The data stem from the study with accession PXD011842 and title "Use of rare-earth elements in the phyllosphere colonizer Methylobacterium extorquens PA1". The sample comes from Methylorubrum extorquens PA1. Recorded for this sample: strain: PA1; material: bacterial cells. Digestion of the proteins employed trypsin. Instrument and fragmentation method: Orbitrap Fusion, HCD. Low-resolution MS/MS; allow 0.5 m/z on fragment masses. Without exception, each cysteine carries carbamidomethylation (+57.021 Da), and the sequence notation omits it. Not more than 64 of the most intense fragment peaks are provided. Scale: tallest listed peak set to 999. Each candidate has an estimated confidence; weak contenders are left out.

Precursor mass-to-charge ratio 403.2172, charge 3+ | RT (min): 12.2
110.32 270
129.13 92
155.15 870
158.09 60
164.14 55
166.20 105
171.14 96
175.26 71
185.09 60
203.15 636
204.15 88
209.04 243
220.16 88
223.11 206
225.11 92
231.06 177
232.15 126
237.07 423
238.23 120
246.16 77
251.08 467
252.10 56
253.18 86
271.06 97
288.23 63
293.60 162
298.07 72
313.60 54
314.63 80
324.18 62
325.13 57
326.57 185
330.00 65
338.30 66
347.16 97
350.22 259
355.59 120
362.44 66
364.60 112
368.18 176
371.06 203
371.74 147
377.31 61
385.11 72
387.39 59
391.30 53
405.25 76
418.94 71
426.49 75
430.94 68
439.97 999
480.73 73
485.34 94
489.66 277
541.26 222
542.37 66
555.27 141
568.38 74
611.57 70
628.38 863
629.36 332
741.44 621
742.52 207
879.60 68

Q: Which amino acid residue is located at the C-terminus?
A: Arginine, written R.

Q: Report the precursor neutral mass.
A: Take the m/z, subtract 1.00728, multiply what remains by 3, and you get 1206.630 Da.

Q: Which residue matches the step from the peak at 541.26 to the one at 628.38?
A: The gap comes to 87.12. The residue that fits is serine (S), residue mass 87.03.

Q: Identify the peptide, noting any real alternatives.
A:
1. VMVHLSHGTAR (confidence 0.99)

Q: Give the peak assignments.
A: 175.26 y1; 246.16 y2; 347.16 y3; 541.26 y5; 271.06 y5²⁺; 628.38 y6; 314.63 y6²⁺; 741.44 y7; 371.06 y7²⁺; 439.97 y8²⁺; 293.60 y8³⁺; 489.66 y9²⁺; 555.27 y10²⁺; 231.06 b2; 158.09 y1-NH3; 203.15 a2; 110.32 imm(H); 542.37 y5 iso1; 629.36 y6 iso1; 742.52 y7 iso1

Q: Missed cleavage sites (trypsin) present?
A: Zero.

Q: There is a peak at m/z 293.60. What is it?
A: The signal at m/z 293.60 corresponds to y8³⁺, namely the last 8 residues (HLSHGTAR), charge 3+.

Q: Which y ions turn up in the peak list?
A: y1, y2, y3, y5, y6, y7, y8, y9 and y10.

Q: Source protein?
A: Zn-binding quinone oxidoreductase (TK0001_5229, A0A2N9AWV2), residues 85 to 95 (not unique: other genes encoding it, 2).